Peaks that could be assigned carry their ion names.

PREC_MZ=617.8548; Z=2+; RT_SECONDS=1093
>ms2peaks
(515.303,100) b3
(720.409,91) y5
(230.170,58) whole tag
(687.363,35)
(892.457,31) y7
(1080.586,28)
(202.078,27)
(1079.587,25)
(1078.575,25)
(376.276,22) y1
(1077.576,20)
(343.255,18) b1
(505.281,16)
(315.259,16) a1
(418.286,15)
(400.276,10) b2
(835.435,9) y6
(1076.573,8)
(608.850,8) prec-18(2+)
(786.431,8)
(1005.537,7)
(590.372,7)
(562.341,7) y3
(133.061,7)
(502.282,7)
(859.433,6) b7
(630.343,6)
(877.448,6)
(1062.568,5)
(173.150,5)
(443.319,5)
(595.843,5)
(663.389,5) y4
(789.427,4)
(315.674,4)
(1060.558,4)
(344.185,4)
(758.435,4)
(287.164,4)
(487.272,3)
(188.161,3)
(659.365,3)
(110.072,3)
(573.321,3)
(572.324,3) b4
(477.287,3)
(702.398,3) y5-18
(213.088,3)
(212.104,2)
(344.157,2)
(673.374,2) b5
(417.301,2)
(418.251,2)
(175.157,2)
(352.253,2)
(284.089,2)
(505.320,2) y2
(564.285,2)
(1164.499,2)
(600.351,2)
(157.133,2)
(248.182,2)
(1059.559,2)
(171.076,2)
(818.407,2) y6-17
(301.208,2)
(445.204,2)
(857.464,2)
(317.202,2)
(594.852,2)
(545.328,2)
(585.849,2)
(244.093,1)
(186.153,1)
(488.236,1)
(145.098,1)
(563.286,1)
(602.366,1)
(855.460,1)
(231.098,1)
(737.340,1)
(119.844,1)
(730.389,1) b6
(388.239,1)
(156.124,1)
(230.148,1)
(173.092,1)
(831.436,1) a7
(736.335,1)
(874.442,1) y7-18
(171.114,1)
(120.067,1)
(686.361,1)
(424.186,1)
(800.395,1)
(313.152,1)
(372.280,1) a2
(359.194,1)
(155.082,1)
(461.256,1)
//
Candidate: (tmt)-IGN(deam)GTGEK(tmt)
How sure: confident, 99%
Competing matches: nothing close
Cleavages seen: 7 of 7
Source protein: Tetratricopeptide repeat protein (EU348_12335, A0A411DNQ3)
Protein positions: 729-736
Neutral mass: 1233.695 Da

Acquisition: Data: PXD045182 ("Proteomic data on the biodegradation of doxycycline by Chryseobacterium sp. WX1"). In terms of species, the sample is from Chryseobacterium sp. P567. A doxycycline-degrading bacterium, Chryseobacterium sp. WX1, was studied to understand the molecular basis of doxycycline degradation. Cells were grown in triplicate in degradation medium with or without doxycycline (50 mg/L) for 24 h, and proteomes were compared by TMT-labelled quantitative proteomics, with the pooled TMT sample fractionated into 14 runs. Experimental condition: strain: WX1; material: cells; time: 24 h; medium: doxycycline degradation medium. Proteolysis was carried out with trypsin. The peptide ions were fragmented by HCD; the mass spectrometer was Orbitrap Exploris 480.